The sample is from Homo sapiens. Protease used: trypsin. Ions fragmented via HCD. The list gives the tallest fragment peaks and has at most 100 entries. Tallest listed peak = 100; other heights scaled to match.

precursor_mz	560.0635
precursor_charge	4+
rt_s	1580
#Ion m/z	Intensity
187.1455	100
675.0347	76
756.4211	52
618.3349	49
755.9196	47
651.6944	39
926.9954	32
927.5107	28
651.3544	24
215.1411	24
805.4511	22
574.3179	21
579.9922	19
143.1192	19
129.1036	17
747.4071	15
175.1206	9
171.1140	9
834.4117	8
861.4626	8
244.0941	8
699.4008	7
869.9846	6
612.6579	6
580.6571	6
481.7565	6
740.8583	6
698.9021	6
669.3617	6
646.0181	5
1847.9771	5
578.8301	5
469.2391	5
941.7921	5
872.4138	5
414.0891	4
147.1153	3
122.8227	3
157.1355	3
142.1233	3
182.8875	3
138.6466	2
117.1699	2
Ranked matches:
1. TLAVDQVNGGKVVRKHSGTDR: 90%
Calculated monoisotopic mass: 2236.2036 Da | Precursor error: +9.5 ppm | Share of listed intensity explained: 76% | Source protein: Coiled-coil domain-containing protein 92 (CCDC92, Q53HC0) | Measured neutral mass: 2236.225 Da
Fragment matches: 143.1192 -> internal AV-CO; 171.1140 -> internal AV; 175.1206 -> y1; 187.1455 -> a2; 215.1411 -> b2; 244.0941 -> internal DQ; 579.9922 -> y16+++; 618.3349 -> y17+++; 651.3544 -> y18+++; 651.6944 -> y18+++ 13C; 675.0347 -> y19+++; 698.9021 -> y13++; 699.4008 -> y13++ 13C; 747.4071 -> y14-NH3++; 755.9196 -> y14++; 756.4211 -> y14++ 13C; 805.4511 -> y15++; 926.9954 -> y17++